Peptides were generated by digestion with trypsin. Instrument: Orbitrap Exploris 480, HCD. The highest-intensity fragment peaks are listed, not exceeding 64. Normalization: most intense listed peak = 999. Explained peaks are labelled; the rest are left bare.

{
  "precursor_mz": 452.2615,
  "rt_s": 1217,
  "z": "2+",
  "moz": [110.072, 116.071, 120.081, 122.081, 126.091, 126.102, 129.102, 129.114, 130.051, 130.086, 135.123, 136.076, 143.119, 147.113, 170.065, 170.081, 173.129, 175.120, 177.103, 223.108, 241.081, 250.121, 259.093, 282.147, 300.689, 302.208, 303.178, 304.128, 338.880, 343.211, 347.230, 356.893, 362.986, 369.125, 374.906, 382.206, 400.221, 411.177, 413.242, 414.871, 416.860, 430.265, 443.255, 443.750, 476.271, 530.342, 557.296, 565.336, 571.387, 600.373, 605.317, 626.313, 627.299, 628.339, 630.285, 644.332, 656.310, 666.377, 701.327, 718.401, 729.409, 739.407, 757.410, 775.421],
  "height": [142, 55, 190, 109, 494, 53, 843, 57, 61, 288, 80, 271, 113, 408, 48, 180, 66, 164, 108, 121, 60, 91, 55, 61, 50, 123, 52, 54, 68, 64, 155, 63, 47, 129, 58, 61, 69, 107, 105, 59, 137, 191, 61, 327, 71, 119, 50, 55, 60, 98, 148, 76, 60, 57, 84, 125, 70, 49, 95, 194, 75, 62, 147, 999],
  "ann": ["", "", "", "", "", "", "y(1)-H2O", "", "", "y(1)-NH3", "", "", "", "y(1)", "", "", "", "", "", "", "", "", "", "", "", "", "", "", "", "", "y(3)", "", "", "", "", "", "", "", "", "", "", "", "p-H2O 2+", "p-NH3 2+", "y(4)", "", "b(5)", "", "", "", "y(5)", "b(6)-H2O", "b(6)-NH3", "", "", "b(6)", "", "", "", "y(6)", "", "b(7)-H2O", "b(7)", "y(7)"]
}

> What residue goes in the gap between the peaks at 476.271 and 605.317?
The distance between the peaks is 129.046, which fits the residue mass of glutamate (E), 129.043.

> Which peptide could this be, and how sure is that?
KGIEESLK (high)

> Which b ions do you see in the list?
b5, b6 and b7.

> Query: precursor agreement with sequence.
We calculate m/z 452.2609, so the error is +1.3 ppm.

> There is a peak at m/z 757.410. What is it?
The signal at m/z 757.410 corresponds to b(7), namely the first 7 residues (KGIEESL), charge 1+.

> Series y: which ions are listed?
y1, y3, y4, y5, y6 and y7.